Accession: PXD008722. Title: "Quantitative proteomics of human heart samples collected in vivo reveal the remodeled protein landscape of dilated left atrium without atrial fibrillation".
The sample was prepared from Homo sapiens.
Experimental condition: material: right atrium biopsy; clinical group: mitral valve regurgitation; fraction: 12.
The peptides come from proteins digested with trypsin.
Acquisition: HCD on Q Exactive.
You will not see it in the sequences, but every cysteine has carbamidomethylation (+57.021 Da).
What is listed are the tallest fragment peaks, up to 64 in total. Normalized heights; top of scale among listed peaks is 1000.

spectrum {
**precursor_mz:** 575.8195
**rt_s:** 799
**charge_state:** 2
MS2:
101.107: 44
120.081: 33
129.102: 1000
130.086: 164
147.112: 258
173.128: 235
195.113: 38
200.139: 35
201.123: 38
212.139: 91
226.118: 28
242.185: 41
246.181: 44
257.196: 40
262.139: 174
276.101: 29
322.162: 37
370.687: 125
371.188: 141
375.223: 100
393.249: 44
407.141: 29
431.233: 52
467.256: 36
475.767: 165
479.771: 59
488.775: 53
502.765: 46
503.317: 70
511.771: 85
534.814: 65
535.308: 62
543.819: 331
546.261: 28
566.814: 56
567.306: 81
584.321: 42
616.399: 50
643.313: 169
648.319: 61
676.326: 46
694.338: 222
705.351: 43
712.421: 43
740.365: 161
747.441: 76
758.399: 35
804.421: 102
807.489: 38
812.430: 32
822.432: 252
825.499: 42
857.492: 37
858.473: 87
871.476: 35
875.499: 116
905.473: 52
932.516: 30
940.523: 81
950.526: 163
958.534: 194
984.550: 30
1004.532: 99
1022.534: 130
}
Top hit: KM(+15.99)QMLKLDK
Probability: 0.99
Alternatives: none
Chemical formula: C49H91N13O14S2 | Calculated mass: 1149.6250 Da | Explained intensity: 57%
Labelled peaks:
* 129.102 = y1-H2O
* 543.819 = p-CH4SO++
* 147.112 = y1
* 958.534 = y8-CH4SO
* 262.139 = y2
* 130.086 = y1-NH3
* 1022.534 = y8
* 875.499 = y7
* 375.223 = y3
* 1004.532 = b8
* 212.139 = b2-CH4SO
* 858.473 = y7-NH3
* 511.771 = y8++
* 940.523 = b8-CH4SO
* 567.306 = p-NH3++
* 747.441 = y6
* 503.317 = y4
* 648.319 = b5
* 479.771 = y8-CH4SO++
* 566.814 = p-H2O++
* 616.399 = y5
* 502.765 = b8++
* 101.107 = a1
* 825.499 = b7-CH4SO
* 584.321 = b5-CH4SO
* 857.492 = y7-H2O
* 758.399 = b6-H2O
* 407.141 = M(+15.99)QM internal
Probable second peptide in the scan: AKIQDKEGIPPDQQR, charge 3, m/z 574.98; its peaks: b2 200.139, y3 431.233, y4 546.261, y5 643.313, y6 740.365